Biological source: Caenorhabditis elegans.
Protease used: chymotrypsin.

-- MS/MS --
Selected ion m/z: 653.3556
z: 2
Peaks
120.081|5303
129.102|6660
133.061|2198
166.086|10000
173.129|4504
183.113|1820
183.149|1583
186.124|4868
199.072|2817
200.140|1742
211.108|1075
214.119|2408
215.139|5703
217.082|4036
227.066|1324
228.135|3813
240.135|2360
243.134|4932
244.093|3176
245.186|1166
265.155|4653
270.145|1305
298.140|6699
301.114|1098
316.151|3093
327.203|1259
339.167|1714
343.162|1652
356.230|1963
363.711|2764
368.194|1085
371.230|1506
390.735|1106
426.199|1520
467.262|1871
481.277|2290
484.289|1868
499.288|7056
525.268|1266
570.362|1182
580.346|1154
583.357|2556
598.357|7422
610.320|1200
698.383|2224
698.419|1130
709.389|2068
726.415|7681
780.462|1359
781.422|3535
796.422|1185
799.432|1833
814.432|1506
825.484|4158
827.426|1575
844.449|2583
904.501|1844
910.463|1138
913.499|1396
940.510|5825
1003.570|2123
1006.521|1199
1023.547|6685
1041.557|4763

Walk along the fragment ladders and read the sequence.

The precursor at m/z 653.3556, charge 2+, has a neutral mass of 1304.697 Da.

Series: b; read from: N-terminus; start: a proton (1.007):
b2 243.134: +242.127 = possibly E + L/I, or K + N
b3 371.230: +128.096 = K
b4 499.288: +128.058 = Q
b5 598.357: +99.069 = V
b6 726.415: +128.058 = Q
b7 825.484: +99.069 = V
b8 940.510: +115.026 = D
b9 1041.557: +101.047 = T
Last b -> MH+ - H2O (whole peptide): 246.14 = possibly F + V

So far the sequence reads <gap 242.127>KQVQVDT<gap 246.14>, with masses in place of the unread parts.

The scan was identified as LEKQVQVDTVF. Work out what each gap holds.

242.127 = LE (calculated 242.127)
246.14 = VF (calculated 246.137)
Its calculated mass is 1304.698 Da, and the precursor gives 1304.697.

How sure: 99%
Peaks accounted for:
166.086 y1
265.155 y2
243.134 b2
371.230 b3
499.288 b4
598.357 b5
726.415 b6
363.711 b6(2+)
825.484 b7
940.510 b8
1041.557 b9
481.277 b4-H2O
580.346 b5-H2O
709.389 b6-NH3
1023.547 b9-H2O
215.139 a2
570.362 a5
698.419 a6
199.072 int(DT-H2O)
200.140 int(QV-CO)
217.082 int(DT)
228.135 int(QV)
298.140 int(VDT-H2O)
316.151 int(VDT)
327.203 int(VQV)
343.162 int(QVD)
356.230 int(KQV)
484.289 int(KQVQ)
120.081 immonium F